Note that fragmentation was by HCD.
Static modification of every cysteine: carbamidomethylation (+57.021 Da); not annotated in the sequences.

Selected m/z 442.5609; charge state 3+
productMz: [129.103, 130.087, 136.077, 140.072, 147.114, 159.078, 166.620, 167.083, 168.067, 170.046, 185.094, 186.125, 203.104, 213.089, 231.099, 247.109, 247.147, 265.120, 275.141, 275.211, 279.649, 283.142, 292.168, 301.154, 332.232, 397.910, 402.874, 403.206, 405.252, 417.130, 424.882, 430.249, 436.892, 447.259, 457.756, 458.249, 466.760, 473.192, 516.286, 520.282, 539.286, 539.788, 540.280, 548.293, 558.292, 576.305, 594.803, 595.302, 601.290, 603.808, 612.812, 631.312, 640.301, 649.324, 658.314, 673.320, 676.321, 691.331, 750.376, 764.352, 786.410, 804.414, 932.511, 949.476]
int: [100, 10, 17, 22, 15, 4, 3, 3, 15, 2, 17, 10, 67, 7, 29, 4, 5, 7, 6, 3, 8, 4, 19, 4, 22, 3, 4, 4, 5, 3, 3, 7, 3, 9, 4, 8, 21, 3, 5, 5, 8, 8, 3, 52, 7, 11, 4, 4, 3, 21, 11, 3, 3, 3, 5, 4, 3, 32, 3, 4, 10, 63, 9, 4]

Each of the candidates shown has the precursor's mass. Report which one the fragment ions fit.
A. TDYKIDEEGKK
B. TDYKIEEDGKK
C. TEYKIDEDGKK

Answer: C
The counts of b and y ions that match are 5 for A, 8 for B and 14 for C.

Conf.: 99%
Marked peaks:
- 129.10: y1-H2O
- 130.09: y1-NH3
- 136.08: immonium Y
- 147.11: y1
- 166.62: y3²⁺
- 186.13: int. GK
- 203.10: a2
- 213.09: b2-H2O
- 231.10: b2
- 275.21: y2
- 279.65: y5-H2O²⁺
- 292.17: int. YK
- 301.15: int. DGK
- 332.23: y3
- 405.25: int. YKI
- 417.13: int. DEDG
- 447.26: y4
- 457.76: y8-H2O²⁺
- 458.25: y8-NH3²⁺
- 466.76: y8²⁺
- 473.19: int. IDED
- 520.28: int. YKID
- 539.29: y9-H2O²⁺
- 539.79: y9-H2O²⁺ isotope
- 548.29: y9²⁺
- 558.29: y5-H2O
- 576.31: y5
- 603.81: y10-H2O²⁺
- 612.81: y10²⁺
- 673.32: y6-H2O
- 691.33: y6
- 750.38: b6
- 786.41: y7-H2O
- 804.41: y7
- 932.51: y8